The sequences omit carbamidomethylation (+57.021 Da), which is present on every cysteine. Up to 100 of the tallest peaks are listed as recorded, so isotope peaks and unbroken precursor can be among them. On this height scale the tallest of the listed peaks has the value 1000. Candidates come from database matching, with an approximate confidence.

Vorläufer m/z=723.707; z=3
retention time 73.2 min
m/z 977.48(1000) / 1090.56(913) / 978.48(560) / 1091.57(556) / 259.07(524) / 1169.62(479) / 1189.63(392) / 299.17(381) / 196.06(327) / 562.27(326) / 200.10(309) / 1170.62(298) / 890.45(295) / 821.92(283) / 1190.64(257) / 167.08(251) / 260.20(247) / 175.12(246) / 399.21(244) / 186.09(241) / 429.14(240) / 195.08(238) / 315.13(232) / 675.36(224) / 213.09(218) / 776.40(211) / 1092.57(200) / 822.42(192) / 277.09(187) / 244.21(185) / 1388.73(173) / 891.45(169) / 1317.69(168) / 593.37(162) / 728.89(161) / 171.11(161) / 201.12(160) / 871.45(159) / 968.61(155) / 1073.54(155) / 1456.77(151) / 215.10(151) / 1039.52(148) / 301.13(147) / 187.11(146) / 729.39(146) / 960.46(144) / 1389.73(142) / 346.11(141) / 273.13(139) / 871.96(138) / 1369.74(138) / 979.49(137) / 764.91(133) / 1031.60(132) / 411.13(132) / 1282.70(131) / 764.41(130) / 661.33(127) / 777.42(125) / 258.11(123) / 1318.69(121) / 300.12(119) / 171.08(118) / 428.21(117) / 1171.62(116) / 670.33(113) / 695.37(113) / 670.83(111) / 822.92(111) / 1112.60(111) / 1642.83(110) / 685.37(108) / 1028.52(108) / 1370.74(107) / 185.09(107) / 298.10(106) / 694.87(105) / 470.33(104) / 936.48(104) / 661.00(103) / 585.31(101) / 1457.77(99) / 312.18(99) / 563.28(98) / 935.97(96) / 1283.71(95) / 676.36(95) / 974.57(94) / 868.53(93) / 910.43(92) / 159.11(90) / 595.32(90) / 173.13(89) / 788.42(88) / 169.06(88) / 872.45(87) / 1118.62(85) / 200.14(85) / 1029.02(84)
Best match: IGQEVDASSLGDEFKGYILK
Conf.: 0.99
Molecular formula: C97H153N23O33 | Explained intensity: 29% | Cleavages seen: 14 of 19 | Precursor neutral mass: 2168.099 Da
Peak annotations:
y10 1169.62
b3 299.17
y10 13C 1170.62
y15 2+ 821.92
y2 260.20
int(GQE) 315.13
y15 2+ 13C 822.42
y5 593.37
y13 2+ 728.89
b2 171.11
y16 2+ 871.45
y13 1456.77
y13 2+ 13C 729.39
y16 2+ 13C 871.96
y12 1369.74
y14 2+ 13C 764.91
y11 1282.70
y14 2+ 764.41
b4 428.21
y10 13C2 1171.62
y15 2+ 13C2 822.92
y9 1112.60
y15 1642.83
y12 2+ 685.37
y19 2+ 1028.52
y12 13C 1370.74
y17 2+ 13C 936.48
y10 2+ 585.31
y13 13C 1457.77
y17 2+ 935.97
y11 13C 1283.71
y7 868.53
y16 2+ 13C2 872.45
y19 2+ 13C 1029.02

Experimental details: Organism(s): Entamoeba histolytica HM-1:IMSS. Conditions of this sample: strain: HM-1:IMSS; material: trophozoites; genotype: HA-EhRacM overexpression; treatment: DSP crosslinking; medium: BIS medium; extract: anti-HA co-immunoprecipitation eluate. Proteins were cut into peptides with trypsin. Instrument | Orbitrap Fusion Lumos.